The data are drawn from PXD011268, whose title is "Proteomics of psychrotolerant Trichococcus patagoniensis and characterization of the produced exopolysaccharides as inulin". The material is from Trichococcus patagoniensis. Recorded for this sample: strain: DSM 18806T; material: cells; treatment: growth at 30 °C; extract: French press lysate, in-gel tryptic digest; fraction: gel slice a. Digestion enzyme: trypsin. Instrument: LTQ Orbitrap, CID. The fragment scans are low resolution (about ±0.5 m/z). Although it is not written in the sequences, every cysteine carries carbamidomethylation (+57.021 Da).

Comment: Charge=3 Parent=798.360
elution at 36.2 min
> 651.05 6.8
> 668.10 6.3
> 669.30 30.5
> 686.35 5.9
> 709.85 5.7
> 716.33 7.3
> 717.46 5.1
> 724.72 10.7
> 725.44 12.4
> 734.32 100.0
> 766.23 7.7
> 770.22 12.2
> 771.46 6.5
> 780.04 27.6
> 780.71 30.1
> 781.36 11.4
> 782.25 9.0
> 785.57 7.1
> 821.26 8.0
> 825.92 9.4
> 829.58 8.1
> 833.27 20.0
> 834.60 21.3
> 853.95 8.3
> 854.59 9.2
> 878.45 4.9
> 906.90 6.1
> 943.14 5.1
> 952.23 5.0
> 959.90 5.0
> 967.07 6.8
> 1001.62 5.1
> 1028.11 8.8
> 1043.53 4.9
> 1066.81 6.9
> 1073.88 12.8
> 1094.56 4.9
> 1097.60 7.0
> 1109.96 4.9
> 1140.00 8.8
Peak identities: 669.30 -> b6-NH3 | 686.35 -> b6 | 725.44 -> y6 | 770.22 -> b13 2+ | 780.71 -> y13 2+ | 825.92 -> b14-H2O 2+ | 833.27 -> b7 | 834.60 -> b14 2+ | 854.59 -> y14 2+ or b15-H2O 2+ | 906.90 -> b16 2+ | 1109.96 -> b19 2+
Candidate sequences: {"AREDLTFPADM[Oxidation]YLEGSDQYR": "99%"}
PTMs: oxidation on M11; Calculated mass: 2392.0641 Da; Share of listed intensity explained: 34%; Bonds covered: 6 of 19; Source protein: Isoleucine--tRNA ligase (ileS, A0A2T5IR36); Protein's organism: Trichococcus patagoniensis; Observed mass: 2392.058 Da